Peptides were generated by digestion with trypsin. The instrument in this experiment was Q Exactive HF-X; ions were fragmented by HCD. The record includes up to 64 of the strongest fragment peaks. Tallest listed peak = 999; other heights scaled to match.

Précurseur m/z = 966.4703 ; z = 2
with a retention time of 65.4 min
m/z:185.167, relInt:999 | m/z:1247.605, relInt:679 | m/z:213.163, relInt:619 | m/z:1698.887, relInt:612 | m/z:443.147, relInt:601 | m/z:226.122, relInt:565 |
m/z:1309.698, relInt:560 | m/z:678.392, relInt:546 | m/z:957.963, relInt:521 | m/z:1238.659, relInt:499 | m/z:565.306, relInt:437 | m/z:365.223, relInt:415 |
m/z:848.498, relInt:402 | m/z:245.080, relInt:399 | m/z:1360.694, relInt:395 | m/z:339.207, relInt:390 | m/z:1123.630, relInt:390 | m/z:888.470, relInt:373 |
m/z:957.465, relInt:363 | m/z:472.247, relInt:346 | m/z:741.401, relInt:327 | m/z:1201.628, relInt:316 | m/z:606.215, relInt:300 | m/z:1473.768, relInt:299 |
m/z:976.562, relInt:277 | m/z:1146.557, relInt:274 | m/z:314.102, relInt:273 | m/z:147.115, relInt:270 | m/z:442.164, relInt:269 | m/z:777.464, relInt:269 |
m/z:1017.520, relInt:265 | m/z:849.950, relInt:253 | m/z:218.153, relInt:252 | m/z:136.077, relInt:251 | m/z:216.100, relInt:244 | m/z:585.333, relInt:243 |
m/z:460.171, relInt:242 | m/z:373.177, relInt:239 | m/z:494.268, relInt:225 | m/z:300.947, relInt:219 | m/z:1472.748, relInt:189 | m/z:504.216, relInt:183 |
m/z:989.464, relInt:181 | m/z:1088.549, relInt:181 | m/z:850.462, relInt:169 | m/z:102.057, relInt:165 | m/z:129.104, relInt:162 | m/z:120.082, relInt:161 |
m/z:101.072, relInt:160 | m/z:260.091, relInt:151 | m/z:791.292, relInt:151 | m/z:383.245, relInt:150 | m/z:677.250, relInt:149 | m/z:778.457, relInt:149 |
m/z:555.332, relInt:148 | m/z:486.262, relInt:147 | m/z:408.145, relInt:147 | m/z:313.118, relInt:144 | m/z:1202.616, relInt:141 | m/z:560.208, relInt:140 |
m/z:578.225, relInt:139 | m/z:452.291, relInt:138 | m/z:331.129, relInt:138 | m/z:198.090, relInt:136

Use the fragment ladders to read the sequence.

The precursor at m/z 966.4703, charge 2+, has a neutral mass of 1930.926 Da.

The y ions, taken from the C-terminus, build up from water plus a proton (19.018):
y1 147.115: +128.097 = K
y2 218.153: +71.038 = A
y3 365.223: +147.070 = F
y4 494.268: +129.045 = E
y5 565.306: +71.038 = A
y6 678.392: +113.086 = L/I
y7 777.464: +99.072 = V
y8 848.498: +71.034 = A
y9 976.562: +128.064 = Q
y10 1123.630: +147.068 = F
y11 1238.659: +115.029 = D
y12 1309.698: +71.039 = A
The whole peptide (MH+) lies 622.24 above the last y ion, matching a stretch of undetermined residues

b series from the N-terminal end, starting value H+ (1.007):
b2 216.100: +215.093 = a gap that may be N + T, or Q + S (this step gives no order)
b3 331.129: +115.029 = D
b4 460.171: +129.042 = E

Given the precursor mass, the b ion at 460.171 and the y ion at 1309.698 break bonds that are 163.07 apart: Y

So far the sequence reads [215.093]DEYADFQAVLAEFAK, with masses in place of the unread parts. Any L could be I.

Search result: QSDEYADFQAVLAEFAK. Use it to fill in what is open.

215.093: QS, 215.091 by calculation
Whole peptide: calculated 1930.895 Da, measured 1930.926.

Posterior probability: 99%
Peak annotations:
b4-NH3	443.15
y12	1309.70
y6	678.39
prec-NH3^2	957.96
y11	1238.66
y5	565.31
y3	365.22
y8	848.50
internal DE	245.08
y10	1123.63
prec-H2O^2	957.47
b5-NH3	606.22
y9	976.56
b3-NH3	314.10
y1	147.12
b4-H2O	442.16
y7	777.46
y2	218.15
Imm-Y	136.08
b2	216.10
b4	460.17
y4	494.27
Imm-E	102.06
y1-H2O	129.10
Imm-F	120.08
a1	101.07
b7-H2O	791.29
b6-NH3	677.25
internal DEY	408.15
b3-H2O	313.12
b3	331.13
b2-H2O	198.09
Likely co-fragmented peptide: VISGDILEM[Oxidation]NLPQIITEEFGETAHVK, charge 3, m/z 967.18; its peaks: b2 213.16, y3 383.25, b5 472.25, y5 555.33, b6 585.33, y7 741.40, y8 888.47, y9 1017.52, b10 1088.55, y10 1146.56, b11 1201.63, y11 1247.61, y12 1360.69, y15 1698.89